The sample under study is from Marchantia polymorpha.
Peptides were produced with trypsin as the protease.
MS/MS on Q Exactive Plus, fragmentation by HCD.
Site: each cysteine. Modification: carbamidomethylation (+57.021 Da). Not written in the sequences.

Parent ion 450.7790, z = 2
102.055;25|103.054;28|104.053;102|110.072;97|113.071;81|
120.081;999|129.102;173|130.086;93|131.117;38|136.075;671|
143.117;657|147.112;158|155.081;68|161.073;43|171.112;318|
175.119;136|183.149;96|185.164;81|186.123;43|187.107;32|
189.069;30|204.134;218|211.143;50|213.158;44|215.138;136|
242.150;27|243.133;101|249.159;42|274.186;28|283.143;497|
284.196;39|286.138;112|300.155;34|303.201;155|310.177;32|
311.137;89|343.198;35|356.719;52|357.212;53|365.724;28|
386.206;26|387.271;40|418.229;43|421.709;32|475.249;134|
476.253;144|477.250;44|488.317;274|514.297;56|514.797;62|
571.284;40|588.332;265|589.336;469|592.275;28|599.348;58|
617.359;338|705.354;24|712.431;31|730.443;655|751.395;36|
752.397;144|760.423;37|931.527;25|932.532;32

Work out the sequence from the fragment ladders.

The neutral mass calculated from the precursor m/z 450.7790 and charge 2+ is 899.543 Da.

Starting from water plus a proton (19.018), the y series reads from the C-terminus:
y1 175.119: +156.101 = R
y2 274.186: +99.067 = V
y3 387.271: +113.085 = L/I
y4 488.317: +101.046 = T
y5 617.359: +129.042 = E
y6 730.443: +113.084 = L/I
Mass difference, last y ion to MH+: 170.11 = maybe A + V, or G + L/I; order not shown

b series read N-terminus first; origin at a proton (1.007):
b2 171.112: +170.105 = maybe A + V, or G + L/I; order not shown
b3 284.196: +113.084 = L/I

Sequence with mass gaps: (170.105 Da)LETLVR. Mass does not tell L from I, so L stands for either.

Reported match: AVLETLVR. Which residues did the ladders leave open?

170.105 = AV (calculated 170.106)
The peptide's calculated mass is 899.544 Da.

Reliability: 0.99
Peak labels: 175.119: y1; 274.186: y2; 387.271: y3; 488.317: y4; 617.359: y5; 730.443: y6; 365.724: y6^2+; 171.112: b2; 284.196: b3; 599.348: y5-18; 712.431: y6-18; 356.719: y6-18^2+; 357.212: y6-17^2+; 143.117: a2; 102.055: immonium E
Probable co-eluting peptide: FYLGDVGK [z=2] - 147.112: y1; 204.134: y2; 303.201: y3; 311.137: b2; 418.229: y4; 475.249: y5; 588.332: y6; 751.395: y7